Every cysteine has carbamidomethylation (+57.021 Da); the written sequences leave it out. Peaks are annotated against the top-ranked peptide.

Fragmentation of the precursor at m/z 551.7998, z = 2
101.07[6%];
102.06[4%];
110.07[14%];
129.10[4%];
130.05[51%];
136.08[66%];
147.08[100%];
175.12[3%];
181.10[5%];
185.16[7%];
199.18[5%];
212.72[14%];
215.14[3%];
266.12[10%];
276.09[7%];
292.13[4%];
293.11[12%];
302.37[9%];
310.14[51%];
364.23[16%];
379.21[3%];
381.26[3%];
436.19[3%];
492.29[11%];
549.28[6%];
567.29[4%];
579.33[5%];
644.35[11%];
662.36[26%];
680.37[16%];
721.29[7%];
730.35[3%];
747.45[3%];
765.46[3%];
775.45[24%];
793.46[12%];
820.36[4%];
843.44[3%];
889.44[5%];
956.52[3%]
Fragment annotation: y1 147.08 | imm. Y 136.08 | y2 310.14 | y1-NH3 130.05 | b6-H2O 662.36 | b7-H2O 775.45 | b6 680.37 | b3 364.23 | imm. H 110.07 | y2-NH3 293.11 | b7 793.46 | b4 492.29 | internal HQ 266.12 | imm. Q 101.07 | b5 579.33 | a2 199.18 | y2-H2O 292.13 | internal LHQ 379.21 | b8 956.52 | internal TI 215.14 | a7 765.46
Candidates:
#1 ILHQSTIYQ	very strong, 99%
Modified residues: none
Chemical formula: C50H79N13O15
Precursor error: +2.9 ppm
Matched intensity: 81%
Backbone bonds with an ion: 6 of 8
Order not fixed by the main ion series: I1-H3

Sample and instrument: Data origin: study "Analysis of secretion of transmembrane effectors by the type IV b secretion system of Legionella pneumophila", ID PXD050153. Sample: Legionella pneumophila. The study asks how transmembrane-domain effectors of Legionella pneumophila are secreted by the type IVb (Dot/Icm) secretion system. Bacterial crude membranes were separated on a sucrose density gradient into 12 fractions, and fractions were analysed by in-gel digestion and LC-MS/MS to profile effector localisation. Some inner membrane samples were urea-extracted before analysis. For digestion, trypsin was used. Precursors were fragmented using HCD; instrument: Q Exactive.